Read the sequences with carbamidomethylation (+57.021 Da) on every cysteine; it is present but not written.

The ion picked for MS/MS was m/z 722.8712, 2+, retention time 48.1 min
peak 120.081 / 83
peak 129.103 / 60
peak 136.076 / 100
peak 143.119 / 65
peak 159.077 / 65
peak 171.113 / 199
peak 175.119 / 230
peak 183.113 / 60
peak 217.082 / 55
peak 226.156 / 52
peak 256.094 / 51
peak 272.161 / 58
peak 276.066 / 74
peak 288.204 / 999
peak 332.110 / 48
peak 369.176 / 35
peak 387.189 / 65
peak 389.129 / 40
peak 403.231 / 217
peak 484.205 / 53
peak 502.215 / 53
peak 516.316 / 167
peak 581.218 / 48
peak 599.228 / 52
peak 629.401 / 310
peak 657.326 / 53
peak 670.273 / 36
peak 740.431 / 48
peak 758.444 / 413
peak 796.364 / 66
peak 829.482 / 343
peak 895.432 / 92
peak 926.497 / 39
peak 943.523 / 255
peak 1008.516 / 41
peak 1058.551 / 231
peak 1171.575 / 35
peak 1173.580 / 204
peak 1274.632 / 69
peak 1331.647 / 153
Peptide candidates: {"LGTDDNAQ(deam)LLDIR": "confident, 99%"}
Modified residues: deamidation on Q8 | Chemical formula: C60H101N17O24 | Mass error: +5.1 ppm | Matched intensity: 86% | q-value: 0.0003 | Order not fixed by the main ion series: none
Annotation: y(1) at 175.119 | y(2) at 288.204 | y(3) at 403.231 | y(4) at 516.316 | y(5) at 629.401 | y(6) at 758.444 | y(7) at 829.482 | y(8) at 943.523 | y(9) at 1058.551 | y(10) at 1173.580 | y(11) at 1274.632 | y(12) at 1331.647 | b(2) at 171.113 | b(3) at 272.161 | b(4) at 387.189 | b(5) at 502.215 | y(6)-H2O at 740.431 | y(8)-NH3 at 926.497 | y(12)-H2O++ at 657.326 | b(4)-H2O at 369.176 | b(5)-H2O at 484.205 | b(6)-NH3 at 599.228 | b(7)-NH3 at 670.273 | a(2) at 143.119 | int(GT) at 159.077 | int(TD) at 217.082 | int(TDD) at 332.110 | int(GTDD) at 389.129

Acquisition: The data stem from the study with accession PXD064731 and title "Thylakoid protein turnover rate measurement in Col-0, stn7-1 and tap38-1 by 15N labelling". The sample comes from Arabidopsis thaliana. The study asks how state transitions affect thylakoid protein turnover in Arabidopsis. In vivo 15N labelling was used to measure turnover rates in wild type Col-0 and in stn7-1 and tap38-1 knockout mutants, which are locked in State I and State II respectively. Only two wild-type runs, at labelling time points T0 and T1, are present here. Conditions of this sample: strain: Col-0; genotype: wild type; treatment: 15N metabolic labelling. Proteins were cut into peptides with trypsin. Instrument used: Orbitrap Exploris 240. Fragmentation used: HCD.